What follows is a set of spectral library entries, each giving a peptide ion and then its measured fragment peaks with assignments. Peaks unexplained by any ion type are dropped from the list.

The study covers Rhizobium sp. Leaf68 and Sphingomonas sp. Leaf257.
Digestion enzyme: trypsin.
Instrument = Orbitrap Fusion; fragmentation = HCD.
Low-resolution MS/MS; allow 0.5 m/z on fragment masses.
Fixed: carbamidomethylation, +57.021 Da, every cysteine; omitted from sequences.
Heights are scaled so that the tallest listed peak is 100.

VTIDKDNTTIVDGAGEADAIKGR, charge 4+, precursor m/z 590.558
173.1	41	a2
201.1	29	b2
215.1	14	y2-NH3 or b4++
232.2	21	y2
330.1	7	y6++
360.3	25	y3
365.9	22	y7++
430.3	11	y8++
458.8	59	y9++
473.3	15	y4
494.2	25	y10++
522.9	100	y11++
529.3	7	a5
544.4	26	y5
545.3	8	y5 isotope
571.4	17	y12-H2O++
580.3	60	y12++
621.0	12	y13-H2O++
630.0	92	y13++
644.5	9	y19+++ or a6
659.4	31	y6
660.4	6	y6 isotope
686.5	26	y14++
720.5	10	y21+++
730.4	41	y7
731.4	13	y7 isotope
737.0	9	y15++
754.3	12	y22+++
859.4	9	y8
887.6	6	b8
916.5	35	y9
917.6	9	y9 isotope
970.6	19	y10-NH3 or b9-H2O
988.5	13	b9
1044.6	9	y11
Estimated confidence: 0.99

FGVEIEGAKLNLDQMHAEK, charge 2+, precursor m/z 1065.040
205.2	21	b2
286.2	17	b3-H2O
304.1	20	b3
347.1	33	y3
415.2	19	b4-H2O
433.2	40	b4
484.3	30	y4
546.4	15	b5
615.4	21	y5
675.3	21	b6
704.4	13	a7
725.3	15	y6-H2O
727.8	23	y13++
743.3	41	y6
744.3	23	y6 isotope
792.3	32	y14++
803.3	27	b8
823.4	28	b15++
849.1	45	y15++
858.4	25	y7
892.2	37	b16++
913.6	36	y16++
927.6	41	b17++
971.6	21	y8
991.8	38	y18++ or b18++
1044.5	18	b10
1056.2	100	precursor-H2O++
1085.4	30	y9
1198.7	13	y10
Estimated confidence: 0.99

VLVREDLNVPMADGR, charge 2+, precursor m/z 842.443
175.1	19	y1
185.1	11	a2
213.2	11	b2
215.1	11	y2-NH3
232.1	100	y2
597.3	16	b5
608.9	10	y11++
646.3	23	y6
712.4	49	b6
713.3	12	b6 isotope
745.4	17	y7
825.4	11	b7
833.3	16	precursor-H2O++
939.4	11	b8
972.5	23	y9
1038.6	12	b9
1452.7	14	b13
1453.7	15	y13-H2O
Estimated confidence: 0.99

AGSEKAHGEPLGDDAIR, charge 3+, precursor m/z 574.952
129.1	18	b2
175.1	14	y1
327.2	16	b4-H2O
341.2	12	y3-H2O or b7++
359.3	24	y3
369.9	23	b8++
425.4	14	b9-H2O++
428.7	65	y8++
434.4	55	b9++
474.3	30	y4
475.4	9	y4 isotope
482.9	31	b10++
539.5	11	b11++
551.5	12	y16+++
569.2	16	precursor-H2O+++
589.4	15	y5
646.3	100	y6
647.3	26	y6 isotope
653.4	5	a7
754.7	6	y14++
759.4	36	y7
760.4	11	y7 isotope
826.6	12	y16++
849.4	7	b9-H2O
856.5	69	y8
857.5	25	y8 isotope
867.4	39	b9
868.3	15	b9 isotope
1042.5	9	y10
Estimated confidence: 0.99

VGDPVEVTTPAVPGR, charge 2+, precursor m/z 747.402
129.1	5	a2
175.0	12	y1
312.2	9	y3-NH3
329.2	95	y3
369.2	13	b4
440.3	6	a5
450.2	6	b5-H2O
468.2	30	b5
596.4	100	y6
611.9	22	y12++
680.4	7	y7-NH3
696.4	24	b7
697.4	39	y7
698.3	10	y7 isotope
798.5	98	y8
799.5	21	y8 isotope
897.6	54	y9
1026.6	46	y10
1027.5	21	y10 isotope
1125.6	6	y11
Estimated confidence: 0.99